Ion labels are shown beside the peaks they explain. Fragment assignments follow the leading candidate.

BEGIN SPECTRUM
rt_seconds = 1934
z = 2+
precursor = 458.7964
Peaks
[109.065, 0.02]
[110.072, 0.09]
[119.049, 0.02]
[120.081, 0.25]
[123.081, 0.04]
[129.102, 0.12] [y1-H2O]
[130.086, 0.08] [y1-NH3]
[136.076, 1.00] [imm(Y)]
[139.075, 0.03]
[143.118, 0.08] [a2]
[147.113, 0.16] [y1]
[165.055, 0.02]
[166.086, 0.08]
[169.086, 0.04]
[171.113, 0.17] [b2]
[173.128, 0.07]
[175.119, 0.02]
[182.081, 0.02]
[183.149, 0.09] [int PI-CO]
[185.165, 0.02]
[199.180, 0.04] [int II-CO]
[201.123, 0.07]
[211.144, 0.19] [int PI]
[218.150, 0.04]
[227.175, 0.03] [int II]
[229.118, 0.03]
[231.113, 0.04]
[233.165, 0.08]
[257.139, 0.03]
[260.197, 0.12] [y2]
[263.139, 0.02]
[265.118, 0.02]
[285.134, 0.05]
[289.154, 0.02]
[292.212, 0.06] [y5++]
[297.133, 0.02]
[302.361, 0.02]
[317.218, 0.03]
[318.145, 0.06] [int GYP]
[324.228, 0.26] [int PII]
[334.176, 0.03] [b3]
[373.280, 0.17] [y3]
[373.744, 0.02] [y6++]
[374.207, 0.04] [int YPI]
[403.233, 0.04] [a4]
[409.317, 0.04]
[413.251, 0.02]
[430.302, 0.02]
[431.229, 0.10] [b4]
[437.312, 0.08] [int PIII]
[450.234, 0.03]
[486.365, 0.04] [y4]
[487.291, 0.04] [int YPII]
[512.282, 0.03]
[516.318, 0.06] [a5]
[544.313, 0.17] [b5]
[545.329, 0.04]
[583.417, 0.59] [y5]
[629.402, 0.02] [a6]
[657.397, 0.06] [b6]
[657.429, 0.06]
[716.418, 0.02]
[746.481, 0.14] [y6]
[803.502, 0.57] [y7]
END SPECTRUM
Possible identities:
1. IGYPIIIK: 99%
Chemical formula: C46H77N9O10
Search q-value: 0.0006
Protein's organism: Legionella pneumophila
Residues the ladder does not order: none

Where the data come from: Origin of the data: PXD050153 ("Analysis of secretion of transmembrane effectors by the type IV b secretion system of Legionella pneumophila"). In terms of species, the sample is from Legionella pneumophila. The peptides come from proteins digested with trypsin. The fragmentation method was HCD, and the measurements were made on Q Exactive.